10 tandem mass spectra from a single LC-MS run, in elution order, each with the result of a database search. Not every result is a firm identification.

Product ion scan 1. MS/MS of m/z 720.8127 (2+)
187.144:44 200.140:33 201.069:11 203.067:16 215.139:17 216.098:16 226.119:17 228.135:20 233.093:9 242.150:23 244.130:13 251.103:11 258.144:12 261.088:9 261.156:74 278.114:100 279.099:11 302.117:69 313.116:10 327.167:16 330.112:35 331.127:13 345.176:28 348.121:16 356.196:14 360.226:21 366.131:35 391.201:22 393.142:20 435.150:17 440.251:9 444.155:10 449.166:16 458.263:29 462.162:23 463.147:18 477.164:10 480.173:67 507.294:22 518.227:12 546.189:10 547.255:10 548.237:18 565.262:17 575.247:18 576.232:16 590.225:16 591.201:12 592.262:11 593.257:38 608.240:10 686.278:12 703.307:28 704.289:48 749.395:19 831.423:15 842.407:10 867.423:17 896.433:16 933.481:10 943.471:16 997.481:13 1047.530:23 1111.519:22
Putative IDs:
* TC[+125.0477]NTM[+15.9949]NQFVNK, probability 90%
Source protein: COP9 signalosome complex subunit 6 (COPS6, Q7L5N1)
Residues: 298-308
Species: Homo sapiens
Neutral mass: 1439.611 Da
Matched peaks: 244.130 y2-NH3 | 261.156 y2 | 302.117 a2 | 330.112 b2 | 360.226 y3 | 444.155 b3 | 507.294 y4 | 547.255 y9-H2O++ | 749.395 y6 | 896.433 y7 | 933.481 y8-CH4SO | 997.481 y8 | 1047.530 y9-CH4SO | 1111.519 y9

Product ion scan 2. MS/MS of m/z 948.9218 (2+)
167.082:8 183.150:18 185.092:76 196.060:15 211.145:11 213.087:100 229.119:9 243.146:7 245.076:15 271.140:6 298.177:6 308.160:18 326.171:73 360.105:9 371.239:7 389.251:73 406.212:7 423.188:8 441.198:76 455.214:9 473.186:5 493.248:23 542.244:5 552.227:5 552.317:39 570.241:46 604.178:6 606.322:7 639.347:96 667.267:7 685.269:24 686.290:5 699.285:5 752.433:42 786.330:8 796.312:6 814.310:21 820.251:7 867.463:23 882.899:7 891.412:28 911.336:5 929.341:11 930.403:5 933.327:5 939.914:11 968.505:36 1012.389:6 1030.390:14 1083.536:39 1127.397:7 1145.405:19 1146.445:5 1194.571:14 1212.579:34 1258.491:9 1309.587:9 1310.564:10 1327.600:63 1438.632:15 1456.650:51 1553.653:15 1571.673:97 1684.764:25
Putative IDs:
* DPLDEDEDTDISYK(gg)K, probability 98%
Chemical formula: C79H121N19O35
Bonds covered: 13 of 14
Source protein: Sodium/bile acid cotransporter 4 (SLC10A4, Q96EP9)
Residues: 394-408
Species: Homo sapiens
Neutral mass: 1895.829 Da
Matched peaks: 183.150 internal-PL-CO | 185.092 a2 | 211.145 internal-PL | 213.087 b2 | 229.119 internal-LD | 245.076 internal-DE | 298.177 a3 | 308.160 b3-H2O | 326.171 b3 | 360.105 internal-DED | 371.239 y2-H2O | 389.251 y2 | 406.212 internal-YK(gg) | 423.188 b4-H2O | 441.198 b4 | 455.214 internal-PLDE | 473.186 internal-LDED | 542.244 a5 | 552.227 b5-H2O | 552.317 y3 | 570.241 b5 | 606.322 internal-ISYK(gg) | 639.347 y4 | 667.267 b6-H2O | 685.269 b6 | 699.285 internal-PLDEDE | 752.433 y5 | 786.330 y12++ | 796.312 b7-H2O | 814.310 b7 | 867.463 y6 | 882.899 y14-NH3++ | 891.412 y14++ | 911.336 b8-H2O | 929.341 b8 | 939.914 prec-H2O++ | 968.505 y7 | 1012.389 b9-H2O | 1030.390 b9 | 1083.536 y8 | 1127.397 b10-H2O | 1145.405 b10 | 1194.571 y9-H2O | 1212.579 y9 | 1258.491 b11 | 1309.587 y10-H2O | 1310.564 y10-NH3 | 1327.600 y10 | 1438.632 y11-H2O | 1456.650 y11 | 1553.653 y12-H2O | 1571.673 y12 | 1684.764 y13

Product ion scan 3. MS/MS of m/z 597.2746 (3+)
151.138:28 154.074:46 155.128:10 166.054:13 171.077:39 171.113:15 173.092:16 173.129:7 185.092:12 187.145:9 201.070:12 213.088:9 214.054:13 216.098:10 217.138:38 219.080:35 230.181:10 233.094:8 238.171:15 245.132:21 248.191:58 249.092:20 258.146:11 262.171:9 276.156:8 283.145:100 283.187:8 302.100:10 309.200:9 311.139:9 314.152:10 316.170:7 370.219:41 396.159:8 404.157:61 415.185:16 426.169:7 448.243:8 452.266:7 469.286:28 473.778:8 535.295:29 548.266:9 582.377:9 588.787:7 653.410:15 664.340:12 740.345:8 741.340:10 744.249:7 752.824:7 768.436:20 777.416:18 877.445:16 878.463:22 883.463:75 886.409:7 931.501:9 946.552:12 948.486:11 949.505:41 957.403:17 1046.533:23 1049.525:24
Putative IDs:
* DMTM(ox)FVTASKDNTAK(gg), probability 55%
Neutral mass: 1788.802 Da
Matched peaks: 219.080 a2 | 877.445 y7 | 948.486 y8 | 1049.525 y9

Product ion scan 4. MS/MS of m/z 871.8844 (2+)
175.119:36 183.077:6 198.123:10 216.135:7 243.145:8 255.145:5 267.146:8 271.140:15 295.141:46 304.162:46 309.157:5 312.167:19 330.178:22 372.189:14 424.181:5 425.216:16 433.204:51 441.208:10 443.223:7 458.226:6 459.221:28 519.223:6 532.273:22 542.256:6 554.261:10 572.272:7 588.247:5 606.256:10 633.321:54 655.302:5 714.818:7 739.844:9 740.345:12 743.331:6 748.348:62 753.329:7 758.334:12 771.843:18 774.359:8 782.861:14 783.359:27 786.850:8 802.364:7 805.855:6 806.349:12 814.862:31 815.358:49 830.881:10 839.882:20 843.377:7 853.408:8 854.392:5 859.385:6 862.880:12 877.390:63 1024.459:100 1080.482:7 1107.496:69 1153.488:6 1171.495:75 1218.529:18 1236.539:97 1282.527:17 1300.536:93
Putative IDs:
* (ac)-ASK(gg)EM(ox)FEDTVEER, probability 99%
Chemical formula: C71H111N19O30S
Bonds covered: 12 of 12
Source protein: Histone-binding protein RBBP7 (RBBP7, Q16576)
Residues: 2-14
Species: Homo sapiens
Neutral mass: 1741.754 Da
Matched peaks: 175.119 y1 | 183.077 b2-H2O | 304.162 y2 | 312.167 internal-SK(gg)-H2O | 330.178 internal-SK(gg) | 372.189 internal-K(gg)E | 425.216 b3-H2O | 433.204 y3 | 441.208 internal-SK(gg)E-H2O | 443.223 b3 | 459.221 internal-SK(gg)E | 519.223 internal-K(gg)EM(ox) | 532.273 y4 | 554.261 b4-H2O | 572.272 b4 | 606.256 internal-SK(gg)EM(ox) | 633.321 y5 | 655.302 b5-CH4SO | 739.844 y11-CH4SO++ | 740.345 y11-CH4SO++ isotope | 748.348 y6 | 771.843 y11++ | 783.359 y12-CH4SO++ | 806.349 y12-H2O++ | 815.358 y12++ | 839.882 prec-CH4SO++ | 859.385 y7-H2O | 862.880 prec-H2O++ | 877.390 y7 | 1024.459 y8 | 1107.496 y9-CH4SO | 1153.488 y9-H2O | 1171.495 y9 | 1236.539 y10-CH4SO | 1282.527 y10-H2O | 1300.536 y10

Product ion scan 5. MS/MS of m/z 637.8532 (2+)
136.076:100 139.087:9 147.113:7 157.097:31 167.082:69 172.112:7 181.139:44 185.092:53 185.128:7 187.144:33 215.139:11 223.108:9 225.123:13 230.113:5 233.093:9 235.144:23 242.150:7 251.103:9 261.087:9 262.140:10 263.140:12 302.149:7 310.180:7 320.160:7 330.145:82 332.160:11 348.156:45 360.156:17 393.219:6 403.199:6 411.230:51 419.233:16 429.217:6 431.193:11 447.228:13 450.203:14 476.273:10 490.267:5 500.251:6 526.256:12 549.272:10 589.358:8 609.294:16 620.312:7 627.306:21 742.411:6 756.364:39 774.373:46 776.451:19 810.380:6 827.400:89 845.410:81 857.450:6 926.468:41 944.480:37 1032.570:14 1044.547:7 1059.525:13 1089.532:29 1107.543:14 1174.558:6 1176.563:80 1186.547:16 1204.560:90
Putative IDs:
* (ac)-SLSNK(gg)LTLDK, probability 90%
Chemical formula: C54H95N15O20
Bonds covered: 5 of 9
Source protein: Phosphoglycerate kinase 1 (PGK1, P00558)
Residues: 2-11
Species: Homo sapiens
Neutral mass: 1273.692 Da
Matched peaks: 147.113 y1 | 215.139 a2 | 225.123 b2-H2O | 262.140 y2 | 476.273 y4 | 589.358 y5 | 1032.570 y8

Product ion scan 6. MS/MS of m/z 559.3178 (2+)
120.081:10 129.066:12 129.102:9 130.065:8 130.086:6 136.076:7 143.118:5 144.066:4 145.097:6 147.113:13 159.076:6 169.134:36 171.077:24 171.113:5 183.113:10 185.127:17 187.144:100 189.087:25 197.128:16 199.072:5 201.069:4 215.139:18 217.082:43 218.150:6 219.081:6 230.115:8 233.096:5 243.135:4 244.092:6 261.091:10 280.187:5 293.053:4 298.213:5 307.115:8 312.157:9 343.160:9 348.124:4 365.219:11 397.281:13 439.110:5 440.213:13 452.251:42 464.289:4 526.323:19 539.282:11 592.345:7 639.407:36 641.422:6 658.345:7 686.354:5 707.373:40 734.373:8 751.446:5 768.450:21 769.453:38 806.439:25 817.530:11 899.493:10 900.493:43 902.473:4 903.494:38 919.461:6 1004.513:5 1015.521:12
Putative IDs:
* TLPVDQVFAK, probability 99%
Chemical formula: C52H84N12O15
Bonds covered: 8 of 9
Source protein: Receptor-type tyrosine-protein phosphatase delta (PTPRD, P23468)
Residues: 1013-1022
Species: Homo sapiens
Neutral mass: 1116.621 Da
Matched peaks: 120.081 immonium F | 129.102 y1-H2O | 130.086 y1-NH3 | 147.113 y1 | 187.144 a2 | 197.128 b2-H2O | 215.139 b2 | 218.150 y2 | 244.092 internal-DQ | 312.157 internal-PVD | 343.160 internal-VDQ | 365.219 y3 | 440.213 internal-PVDQ | 452.251 y8++ | 464.289 y4 | 539.282 internal-PVDQV | 592.345 y5 | 686.354 internal-PVDQVF | 707.373 y6 | 806.439 y7 | 903.494 y8

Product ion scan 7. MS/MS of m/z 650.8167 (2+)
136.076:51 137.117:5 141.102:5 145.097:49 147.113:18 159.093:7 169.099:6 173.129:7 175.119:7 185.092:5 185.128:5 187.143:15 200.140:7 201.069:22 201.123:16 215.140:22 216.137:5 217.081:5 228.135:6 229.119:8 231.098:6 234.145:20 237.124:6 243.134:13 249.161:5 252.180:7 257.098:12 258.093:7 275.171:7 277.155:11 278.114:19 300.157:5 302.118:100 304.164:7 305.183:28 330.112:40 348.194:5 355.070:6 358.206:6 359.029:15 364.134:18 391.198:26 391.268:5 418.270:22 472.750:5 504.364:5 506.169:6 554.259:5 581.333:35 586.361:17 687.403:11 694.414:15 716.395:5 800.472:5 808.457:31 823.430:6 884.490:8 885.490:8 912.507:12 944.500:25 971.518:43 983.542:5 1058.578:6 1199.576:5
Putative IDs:
* TC[+125.0477]YNIYLASK, probability 90%
Neutral mass: 1299.619 Da
Matched peaks: 136.076 immonium Y | 147.113 y1 | 185.128 internal-LA | 200.140 internal-NI-CO | 216.137 y2-H2O | 228.135 internal-NI | 234.145 y2 | 249.161 internal-IY-CO | 277.155 internal-IY | 278.114 internal-YN | 302.118 a2 | 305.183 y3 | 330.112 b2 | 348.194 internal-YLA | 391.198 internal-YNI | 418.270 y4 | 506.169 internal-C[+125.0477]YN | 554.259 internal-YNIY | 581.333 y5 | 694.414 y6 | 808.457 y7 | 971.518 y8 | 1199.576 y9

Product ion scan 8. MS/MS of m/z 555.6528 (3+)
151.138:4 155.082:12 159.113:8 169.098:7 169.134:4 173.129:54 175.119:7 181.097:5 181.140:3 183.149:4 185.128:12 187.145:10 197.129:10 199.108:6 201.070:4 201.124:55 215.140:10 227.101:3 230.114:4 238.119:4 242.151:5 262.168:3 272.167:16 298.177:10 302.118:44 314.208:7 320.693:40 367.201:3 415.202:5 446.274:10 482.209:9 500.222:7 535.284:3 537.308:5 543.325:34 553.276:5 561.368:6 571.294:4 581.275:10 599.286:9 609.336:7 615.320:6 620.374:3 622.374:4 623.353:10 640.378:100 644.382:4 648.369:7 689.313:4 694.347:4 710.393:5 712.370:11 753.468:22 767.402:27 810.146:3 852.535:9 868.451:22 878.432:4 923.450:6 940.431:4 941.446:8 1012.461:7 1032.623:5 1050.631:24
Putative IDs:
* TVIPGM(ox)PTVIPPGLTR, probability 99%
Chemical formula: C75H129N19O21S
Bonds covered: 10 of 15
Source protein: Splicing factor 1 (SF1, Q15637)
Residues: 31-46
Species: Homo sapiens
Neutral mass: 1663.937 Da
Matched peaks: 155.082 internal-PG | 173.129 a2 | 175.119 y1 | 181.097 internal-PT-H2O | 187.145 internal-LT-CO | 197.129 internal-LT-H2O | 199.108 internal-PT | 201.124 b2 | 215.140 internal-LT | 272.167 y5++ | 298.177 internal-PTV | 302.118 internal-PGM(ox) | 314.208 b3 | 320.693 y6++ | 415.202 internal-IPGM(ox) | 446.274 y4 | 500.222 internal-PGM(ox)PT | 543.325 y5 | 599.286 internal-PGM(ox)PTV | 615.320 b6 | 622.374 y6-H2O | 623.353 y6-NH3 | 640.378 y6 | 648.369 b7-CH4SO | 712.370 b7 | 753.468 y7 | 852.535 y8 | 1032.623 y10-H2O | 1050.631 y10

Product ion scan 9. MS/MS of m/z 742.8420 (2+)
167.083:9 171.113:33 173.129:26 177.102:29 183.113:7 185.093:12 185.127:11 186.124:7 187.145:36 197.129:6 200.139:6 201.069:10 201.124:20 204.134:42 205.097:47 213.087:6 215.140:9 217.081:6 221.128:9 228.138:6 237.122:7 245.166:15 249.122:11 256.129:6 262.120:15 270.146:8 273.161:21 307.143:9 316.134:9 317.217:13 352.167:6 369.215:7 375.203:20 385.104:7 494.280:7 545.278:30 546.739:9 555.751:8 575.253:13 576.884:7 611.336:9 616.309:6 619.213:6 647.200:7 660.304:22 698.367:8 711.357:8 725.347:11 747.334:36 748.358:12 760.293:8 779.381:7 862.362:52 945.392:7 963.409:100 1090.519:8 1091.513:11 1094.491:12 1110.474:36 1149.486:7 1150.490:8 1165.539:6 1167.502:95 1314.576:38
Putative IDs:
* GIFGFTDSDC[+125.0477]IGK, probability 90%
Source protein: Tryptophan--tRNA ligase, cytoplasmic (WARS1, P23381)
Residues: 265-277
Species: Homo sapiens
Neutral mass: 1483.669 Da
Matched peaks: 171.113 b2 | 177.102 internal-FG-CO | 186.124 y2-H2O | 204.134 y2 | 205.097 internal-FG | 217.081 internal-TD | 221.128 internal-FT-CO | 249.122 internal-FT | 317.217 y3 | 352.167 internal-FGF | 375.203 b4 | 545.278 y4 | 546.739 y9-H2O++ | 555.751 y9++ | 575.253 y10-H2O++ | 660.304 y5 | 747.334 y6 | 862.362 y7 | 945.392 y8-H2O | 963.409 y8 | 1110.474 y9 | 1149.486 y10-H2O | 1150.490 y10-NH3 | 1167.502 y10 | 1314.576 y11

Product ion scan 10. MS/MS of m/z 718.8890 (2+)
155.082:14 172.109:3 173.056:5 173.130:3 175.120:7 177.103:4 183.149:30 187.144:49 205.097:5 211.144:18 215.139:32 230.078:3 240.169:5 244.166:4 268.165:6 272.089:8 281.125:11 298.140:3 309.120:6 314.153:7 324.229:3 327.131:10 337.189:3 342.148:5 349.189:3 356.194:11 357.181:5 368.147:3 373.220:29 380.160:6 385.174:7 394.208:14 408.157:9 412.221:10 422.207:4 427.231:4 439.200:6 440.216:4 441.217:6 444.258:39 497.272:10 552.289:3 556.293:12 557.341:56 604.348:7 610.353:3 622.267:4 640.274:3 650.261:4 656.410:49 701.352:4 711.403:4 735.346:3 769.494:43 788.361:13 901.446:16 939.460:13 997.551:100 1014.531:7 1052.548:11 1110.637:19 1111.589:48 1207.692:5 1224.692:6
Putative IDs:
* GDGPIC[+125.0477]LVLAPTR, probability 90%
Neutral mass: 1435.763 Da
Matched peaks: 155.082 internal-GP | 173.056 b2 | 175.120 y1 | 183.149 internal-PI-CO | 211.144 internal-PI | 230.078 b3 | 268.165 internal-GPI | 309.120 b4-H2O | 314.153 internal-IC[+125.0477]-CO | 327.131 b4 | 342.148 internal-IC[+125.0477] | 356.194 y3-NH3 | 373.220 y3 | 412.221 a5 | 422.207 b5-H2O | 427.231 y4-NH3 | 439.200 internal-PIC[+125.0477] | 440.216 b5 | 441.217 internal-C[+125.0477]LV | 444.258 y4 | 552.289 internal-PIC[+125.0477]L | 557.341 y5 | 604.348 y10++ | 650.261 b6-H2O | 656.410 y6 | 769.494 y7 | 997.551 y8 | 1110.637 y9 | 1207.692 y10

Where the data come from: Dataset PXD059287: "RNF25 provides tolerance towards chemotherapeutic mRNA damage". Species: Homo sapiens. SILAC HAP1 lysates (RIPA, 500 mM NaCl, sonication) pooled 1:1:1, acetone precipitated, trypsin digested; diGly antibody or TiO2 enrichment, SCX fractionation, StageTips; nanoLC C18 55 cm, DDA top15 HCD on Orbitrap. Sample conditions: strain: HAP1; material: cells; dose: 5 µM; time: 4 hours; extract: diGly (ubiquitin remnant) peptide enrichment. Enzyme used for proteolysis: trypsin. MS instrument: Q Exactive Plus | fragmentation: HCD.